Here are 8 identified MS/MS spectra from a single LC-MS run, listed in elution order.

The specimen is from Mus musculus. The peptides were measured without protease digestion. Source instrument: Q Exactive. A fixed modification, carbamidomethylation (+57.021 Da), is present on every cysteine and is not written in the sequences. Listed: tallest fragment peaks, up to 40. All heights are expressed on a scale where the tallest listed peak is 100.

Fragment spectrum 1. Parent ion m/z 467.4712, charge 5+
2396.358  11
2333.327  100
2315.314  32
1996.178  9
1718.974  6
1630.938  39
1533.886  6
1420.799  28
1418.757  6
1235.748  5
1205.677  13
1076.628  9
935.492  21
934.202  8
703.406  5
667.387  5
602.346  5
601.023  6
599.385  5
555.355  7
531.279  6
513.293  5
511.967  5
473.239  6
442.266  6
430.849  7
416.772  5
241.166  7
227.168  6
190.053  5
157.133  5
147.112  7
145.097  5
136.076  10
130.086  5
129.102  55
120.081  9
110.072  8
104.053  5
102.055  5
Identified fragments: y8 at 1076.628, y9 +E at 1205.677, y10++ +K at 667.387, y11 +S at 1420.799, y12 +L at 1533.886, y12+++ at 511.967, y13 +P at 1630.938, y15+++ +SS at 602.346, parent at 2333.327, imm. E at 102.055, imm. M at 104.053, imm. Y at 136.076
Proposed peptide: RKIMSSPLSKELRQKYNVR
Confidence: 90%

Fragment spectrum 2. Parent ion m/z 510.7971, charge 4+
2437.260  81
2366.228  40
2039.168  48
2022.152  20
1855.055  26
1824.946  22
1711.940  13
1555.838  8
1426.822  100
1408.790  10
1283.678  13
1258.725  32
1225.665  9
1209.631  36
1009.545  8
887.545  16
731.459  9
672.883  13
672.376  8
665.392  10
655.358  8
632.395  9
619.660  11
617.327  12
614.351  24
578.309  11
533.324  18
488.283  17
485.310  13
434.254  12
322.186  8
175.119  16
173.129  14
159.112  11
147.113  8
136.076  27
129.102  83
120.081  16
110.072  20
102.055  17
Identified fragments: y1 +R at 175.119, y3 +MK at 434.254, y4 +V at 533.324, y5 +V at 632.395, y6 +V at 731.459, y8 +GV at 887.545, y12 at 1258.725, y13++ +A at 665.392, y14 +P at 1426.822, y15 +E at 1555.838, y17 +GV at 1711.940, b5 at 485.310, b6 +E at 614.351, b14++ at 655.358, b15 +V at 1408.790, imm. E at 102.055
Proposed peptide: KTVGVEPAADGKGVVVVMKR
Confidence: 99%

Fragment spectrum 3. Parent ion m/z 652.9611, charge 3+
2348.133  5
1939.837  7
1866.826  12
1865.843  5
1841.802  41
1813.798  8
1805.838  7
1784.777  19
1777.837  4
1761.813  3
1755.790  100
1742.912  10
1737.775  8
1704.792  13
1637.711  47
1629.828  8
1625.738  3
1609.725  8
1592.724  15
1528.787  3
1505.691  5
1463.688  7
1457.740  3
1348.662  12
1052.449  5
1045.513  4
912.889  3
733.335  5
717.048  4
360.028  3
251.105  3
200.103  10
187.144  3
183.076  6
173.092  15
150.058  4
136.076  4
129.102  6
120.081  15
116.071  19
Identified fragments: y1 +P at 116.071, y2 +G at 173.092, b8 at 733.335, b11 +FGD at 1052.449, b18 at 1637.711, b19 +F at 1784.777, b20 +G at 1841.802, b20-NH3++ at 912.889, a18 at 1609.725, a20 at 1813.798, imm. F at 120.081
Proposed peptide: SGRGGNFGFGDSRGGGGNFGP
Confidence: 90%

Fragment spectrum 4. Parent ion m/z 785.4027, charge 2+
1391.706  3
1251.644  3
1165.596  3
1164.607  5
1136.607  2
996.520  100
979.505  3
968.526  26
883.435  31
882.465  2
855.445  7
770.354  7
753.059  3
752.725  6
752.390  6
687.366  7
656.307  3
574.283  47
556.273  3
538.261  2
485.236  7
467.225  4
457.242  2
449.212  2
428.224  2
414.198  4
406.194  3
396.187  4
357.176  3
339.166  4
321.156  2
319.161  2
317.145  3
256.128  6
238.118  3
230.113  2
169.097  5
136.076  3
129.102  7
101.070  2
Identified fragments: y4 at 319.161, y5 +S at 406.194, y7 +PA at 574.283, y8 +I at 687.366, b7 at 656.307, b8 +N at 770.354, b9 +I at 883.435, b10 +I at 996.520, b12 +PA at 1164.607, b13 +S at 1251.644, y7-H2O at 556.273, b15-H2O at 1391.706, a9 at 855.445, a10 at 968.526, a12 at 1136.607, internal PA at 169.097, internal TGA at 230.113, internal PAS-H2O at 238.118, internal PAS at 256.128, internal ASTG at 317.145, internal PAST at 357.176, internal PASTG at 414.198, internal PASTGA at 485.236, imm. Q at 101.070
Proposed peptide: DGRGAAQNIIPASTGAA
Confidence: 90%

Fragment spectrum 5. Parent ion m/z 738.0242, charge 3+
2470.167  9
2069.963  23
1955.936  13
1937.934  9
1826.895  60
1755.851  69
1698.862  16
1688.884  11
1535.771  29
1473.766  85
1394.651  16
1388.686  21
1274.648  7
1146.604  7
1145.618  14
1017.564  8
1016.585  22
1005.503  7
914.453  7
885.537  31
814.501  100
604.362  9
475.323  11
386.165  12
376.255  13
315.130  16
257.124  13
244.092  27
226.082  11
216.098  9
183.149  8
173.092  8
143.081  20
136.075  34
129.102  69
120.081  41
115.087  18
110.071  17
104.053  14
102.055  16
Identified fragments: y3 +KTK at 376.255, y4 +V at 475.323, y5 +E at 604.362, y7 +PI at 814.501, y8 +A at 885.537, y9 +M at 1016.585, y10 +E at 1145.618, y11 +E at 1274.648, y12 +N at 1388.686, y13 +F at 1535.771, y15 +GY at 1755.851, y16 +A at 1826.895, y17 +E at 1955.936, y18 +N at 2069.963, b2 +AA at 143.081, b3 +N at 257.124, b4 +E at 386.165, y1-H2O at 129.102, y17-H2O at 1937.934, a2 at 115.087, internal NE-CO at 216.098, internal NE-H2O at 226.082, internal NE at 244.092, internal ANE at 315.130, imm. E at 102.055, imm. M at 104.053, imm. F at 120.081, imm. Y at 136.075
Proposed peptide: AANEAGYFNEEMAPIEVKTK
Confidence: 99%

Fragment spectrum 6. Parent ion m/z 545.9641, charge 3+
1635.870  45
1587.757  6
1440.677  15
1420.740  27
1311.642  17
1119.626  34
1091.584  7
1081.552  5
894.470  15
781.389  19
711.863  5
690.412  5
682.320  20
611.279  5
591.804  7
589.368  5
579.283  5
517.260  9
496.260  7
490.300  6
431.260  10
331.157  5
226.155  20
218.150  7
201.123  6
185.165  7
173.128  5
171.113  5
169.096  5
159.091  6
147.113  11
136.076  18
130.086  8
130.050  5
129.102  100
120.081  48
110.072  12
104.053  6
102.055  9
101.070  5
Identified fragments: y1 +K at 147.113, y2 +A at 218.150, y4 +FM at 496.260, y5 +D at 611.279, y6 +A at 682.320, y7 +V at 781.389, y8 +L at 894.470, y10 +PK at 1119.626, y13 +DSV at 1420.740, b3 +SKD at 331.157, b5 +SV at 517.260, y1-H2O at 129.102, y1-NH3 at 130.086, y2-NH3 at 201.123, parent at 1635.870, internal VA at 171.113, internal PK at 226.155, imm. M at 104.053, imm. F at 120.081
Proposed peptide: SKDSVPKLVADFMAK
Confidence: 99%

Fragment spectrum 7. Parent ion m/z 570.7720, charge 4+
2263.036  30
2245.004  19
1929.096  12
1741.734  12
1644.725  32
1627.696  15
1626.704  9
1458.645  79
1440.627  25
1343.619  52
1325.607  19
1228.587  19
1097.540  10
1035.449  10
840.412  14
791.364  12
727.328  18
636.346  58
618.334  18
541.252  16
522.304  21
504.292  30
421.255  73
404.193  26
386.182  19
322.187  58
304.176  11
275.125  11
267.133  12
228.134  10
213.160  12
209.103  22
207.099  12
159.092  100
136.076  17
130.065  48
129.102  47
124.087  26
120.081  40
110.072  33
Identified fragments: y2 +TF at 267.133, y3 +H at 404.193, y4 +H at 541.252, y5 +W at 727.328, y6 +I at 840.412, y9 +MEK at 1228.587, y10 +D at 1343.619, y11 +D at 1458.645, y12 +W at 1644.725, b4 at 421.255, b5 +T at 522.304, b6 +N at 636.346, y3-H2O at 386.182, y10-H2O at 1325.607, y11-H2O at 1440.627, y12-H2O at 1626.704, y12-NH3 at 1627.696, y13-NH3 at 1741.734, b5-H2O at 504.292, b6-H2O at 618.334, b9-NH3 at 1035.449, internal HH at 275.125, imm. H at 110.072, imm. F at 120.081, imm. W at 159.092
Proposed peptide: HGIITNWDDMEKIWHHTF
Confidence: 99%

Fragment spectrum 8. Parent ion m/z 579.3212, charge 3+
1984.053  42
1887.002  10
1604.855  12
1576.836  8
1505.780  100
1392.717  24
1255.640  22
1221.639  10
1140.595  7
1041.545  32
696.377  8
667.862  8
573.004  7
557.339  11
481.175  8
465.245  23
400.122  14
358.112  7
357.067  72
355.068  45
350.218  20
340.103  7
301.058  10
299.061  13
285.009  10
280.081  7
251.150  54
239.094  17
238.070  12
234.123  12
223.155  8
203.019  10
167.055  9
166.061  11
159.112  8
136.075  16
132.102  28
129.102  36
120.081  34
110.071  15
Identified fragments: y1 +L at 132.102, b2 +LH at 251.150, b3 +V at 350.218, b4 +D at 465.245, b10 at 1221.639, b11++ +L at 667.862, b12++ +G at 696.377, b13 +N at 1505.780, b14 +V at 1604.855, a2 at 223.155, imm. H at 110.071, imm. F at 120.081
Proposed peptide: LHVDPENFRLLGNVL
Confidence: 99%